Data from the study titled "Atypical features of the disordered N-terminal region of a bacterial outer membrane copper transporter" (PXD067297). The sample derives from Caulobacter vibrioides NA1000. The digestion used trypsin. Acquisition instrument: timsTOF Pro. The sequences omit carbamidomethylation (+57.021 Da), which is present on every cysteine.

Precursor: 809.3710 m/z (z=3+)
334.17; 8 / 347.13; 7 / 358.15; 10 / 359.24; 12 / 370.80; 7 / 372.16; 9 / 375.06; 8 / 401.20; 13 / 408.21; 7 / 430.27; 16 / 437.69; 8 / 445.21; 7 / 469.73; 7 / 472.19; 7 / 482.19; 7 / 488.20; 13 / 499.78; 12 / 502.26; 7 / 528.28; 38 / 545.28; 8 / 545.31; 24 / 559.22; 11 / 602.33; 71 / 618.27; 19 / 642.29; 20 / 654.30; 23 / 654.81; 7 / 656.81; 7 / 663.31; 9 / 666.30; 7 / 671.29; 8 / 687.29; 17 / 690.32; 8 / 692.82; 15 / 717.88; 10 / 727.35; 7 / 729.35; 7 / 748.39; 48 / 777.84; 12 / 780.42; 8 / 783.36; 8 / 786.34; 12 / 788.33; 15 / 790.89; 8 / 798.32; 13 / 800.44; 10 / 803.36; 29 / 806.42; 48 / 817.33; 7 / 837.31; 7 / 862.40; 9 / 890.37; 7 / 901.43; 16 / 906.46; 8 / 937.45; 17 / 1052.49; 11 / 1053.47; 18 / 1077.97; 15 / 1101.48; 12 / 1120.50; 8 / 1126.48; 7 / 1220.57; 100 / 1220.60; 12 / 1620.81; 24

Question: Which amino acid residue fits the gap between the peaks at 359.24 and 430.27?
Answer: The peaks are 71.03 apart, matching alanine (A) with residue mass 71.04.

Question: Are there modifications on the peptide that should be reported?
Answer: No, nothing to report.

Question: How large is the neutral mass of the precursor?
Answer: A neutral mass of 2425.091 Da follows from (m/z − 1.00728) × 3.

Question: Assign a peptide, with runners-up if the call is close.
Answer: GTLEGCSVVSESPADMGFGDAAIR (confidence 0.99)

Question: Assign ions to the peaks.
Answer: 359.24 = y3, 401.20 = b4, 430.27 = y4, 528.28 = y5-17, 545.31 = y5, 602.33 = y6, 618.27 = b6, 654.30 = y13^2, 786.34 = b8-18, 803.36 = precursor-18^3, 806.42 = y8, 937.45 = y9, 1052.49 = y10, 1077.97 = y21^2, 1101.48 = b11-18, 1220.57 = y12